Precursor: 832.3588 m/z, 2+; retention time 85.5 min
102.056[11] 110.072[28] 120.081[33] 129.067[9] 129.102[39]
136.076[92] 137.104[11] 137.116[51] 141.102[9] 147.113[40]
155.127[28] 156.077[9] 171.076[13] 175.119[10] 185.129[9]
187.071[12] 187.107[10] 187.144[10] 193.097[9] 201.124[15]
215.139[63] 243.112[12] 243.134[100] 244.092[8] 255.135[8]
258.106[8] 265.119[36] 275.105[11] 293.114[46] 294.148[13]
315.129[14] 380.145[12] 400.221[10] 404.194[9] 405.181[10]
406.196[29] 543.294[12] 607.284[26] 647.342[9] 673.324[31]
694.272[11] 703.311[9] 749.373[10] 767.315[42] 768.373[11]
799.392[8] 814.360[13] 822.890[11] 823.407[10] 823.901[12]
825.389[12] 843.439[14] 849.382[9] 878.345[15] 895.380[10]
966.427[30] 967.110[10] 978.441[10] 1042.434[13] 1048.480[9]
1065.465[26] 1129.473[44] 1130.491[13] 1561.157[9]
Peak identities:
102.056: Imm-E
120.081: Imm-F
129.102: y1-H2O
136.076: Imm-Y
147.113: y1
215.139: a2
243.134: b2
265.119: internal EY-CO
293.114: internal EY
294.148: y2
380.145: internal YES
404.194: y3-H2O
405.181: y3-NH3
406.196: b3
607.284: y5
767.315: y6
878.345: y7-NH3
895.380: y7
978.441: y8-CH4SO
1042.434: y8
1129.473: y9
Peptide candidates:
1. LEYESFQC(cam)GQQM(ox)K: almost certain
Modified residues: carbamidomethylation on C8 and oxidation on M12 | Matched intensity: 54% | Protein: Protein GOLM2 (GOLM2, Q6P4E1)

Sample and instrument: The sample was taken from Homo sapiens. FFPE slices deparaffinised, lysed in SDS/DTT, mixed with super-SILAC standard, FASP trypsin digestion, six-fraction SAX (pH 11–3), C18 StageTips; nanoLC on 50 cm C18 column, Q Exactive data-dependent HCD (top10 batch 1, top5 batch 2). Sample details: material: formalin-fixed paraffin-embedded tumor tissue; clinical group: diffuse large B-cell lymphoma; mixed: patient tumor and super-SILAC cell line standard; extract: tryptic peptides, strong anion exchange fractionation. enzyme=trypsin. The technique used to fragment the peptides was HCD.